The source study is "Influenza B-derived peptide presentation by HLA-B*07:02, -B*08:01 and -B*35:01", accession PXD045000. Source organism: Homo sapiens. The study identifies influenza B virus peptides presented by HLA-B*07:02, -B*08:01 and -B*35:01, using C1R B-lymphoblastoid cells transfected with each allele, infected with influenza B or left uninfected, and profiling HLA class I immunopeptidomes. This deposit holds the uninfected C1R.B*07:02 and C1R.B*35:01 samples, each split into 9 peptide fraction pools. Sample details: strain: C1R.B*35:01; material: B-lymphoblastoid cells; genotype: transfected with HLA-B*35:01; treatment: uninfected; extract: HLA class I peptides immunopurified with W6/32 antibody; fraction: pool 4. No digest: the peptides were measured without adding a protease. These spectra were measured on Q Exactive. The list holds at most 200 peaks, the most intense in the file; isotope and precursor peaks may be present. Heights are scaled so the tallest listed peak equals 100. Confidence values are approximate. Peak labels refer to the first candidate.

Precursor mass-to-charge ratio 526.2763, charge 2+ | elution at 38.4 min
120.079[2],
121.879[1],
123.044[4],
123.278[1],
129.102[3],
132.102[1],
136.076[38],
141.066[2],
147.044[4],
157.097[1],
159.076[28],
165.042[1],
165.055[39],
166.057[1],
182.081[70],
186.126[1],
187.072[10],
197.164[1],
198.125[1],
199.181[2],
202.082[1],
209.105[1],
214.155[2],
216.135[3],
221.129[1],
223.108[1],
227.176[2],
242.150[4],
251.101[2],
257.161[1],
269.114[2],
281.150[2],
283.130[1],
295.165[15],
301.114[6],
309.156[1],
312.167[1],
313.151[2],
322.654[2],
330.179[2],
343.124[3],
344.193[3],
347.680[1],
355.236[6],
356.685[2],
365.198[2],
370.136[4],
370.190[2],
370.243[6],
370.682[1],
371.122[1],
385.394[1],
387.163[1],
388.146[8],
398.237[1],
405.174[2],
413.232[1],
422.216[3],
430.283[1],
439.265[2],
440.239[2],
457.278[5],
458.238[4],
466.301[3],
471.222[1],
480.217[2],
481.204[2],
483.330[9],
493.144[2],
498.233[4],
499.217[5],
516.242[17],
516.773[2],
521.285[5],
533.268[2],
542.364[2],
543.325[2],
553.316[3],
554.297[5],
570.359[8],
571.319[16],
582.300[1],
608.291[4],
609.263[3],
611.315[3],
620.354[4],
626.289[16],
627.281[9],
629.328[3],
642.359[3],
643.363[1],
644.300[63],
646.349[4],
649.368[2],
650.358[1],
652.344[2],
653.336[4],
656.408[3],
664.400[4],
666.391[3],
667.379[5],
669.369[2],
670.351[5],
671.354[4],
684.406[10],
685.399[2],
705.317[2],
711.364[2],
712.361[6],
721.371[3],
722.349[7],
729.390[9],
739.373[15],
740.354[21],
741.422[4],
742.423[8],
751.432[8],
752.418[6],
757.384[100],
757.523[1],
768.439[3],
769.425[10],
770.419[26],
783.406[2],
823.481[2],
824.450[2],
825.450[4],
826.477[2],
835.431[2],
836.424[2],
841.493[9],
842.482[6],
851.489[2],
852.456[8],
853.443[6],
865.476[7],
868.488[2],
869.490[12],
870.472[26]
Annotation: 182.08 is y1+, 295.17 is y2+, 664.40 is y5+, 751.43 is y6+, 865.48 is y7+, 187.07 is b2+, 301.11 is b3+, 388.15 is b4+, 516.24 is b5+, 644.30 is b6+, 322.65 is b6++, 757.38 is b7+, 870.47 is b8+, 370.14 is b4-H2O+, 371.12 is b4-NH3+, 498.23 is b5-H2O+, 499.22 is b5-NH3+, 626.29 is b6-H2O+, 739.37 is b7-H2O+, 740.35 is b7-NH3+, 370.19 is b7-H2O++, 370.68 is b7-NH3++, 852.46 is b8-H2O+, 853.44 is b8-NH3+, 159.08 is a2+, 729.39 is a7+, 198.13 is internal SK-H2O, 199.18 is internal LL-CO, 202.08 is internal NS, 214.16 is internal QL-CO, 216.14 is internal SK, 227.18 is internal LL, 242.15 is internal QL, 257.16 is internal KQ, 312.17 is internal NSK-H2O, 330.18 is internal NSK, 344.19 is internal SKQ, 355.24 is internal QLL, 370.24 is internal KQL, 457.28 is internal SKQL, 458.24 is internal NSKQ, 483.33 is internal KQLL, 136.08 is imm(Y)
Matches:
* DANSKQLLY	secure, 99%
Molecular formula: C46H74N12O16; Precursor error: +3.3 ppm; Intensity explained: 61%; Species: Homo sapiens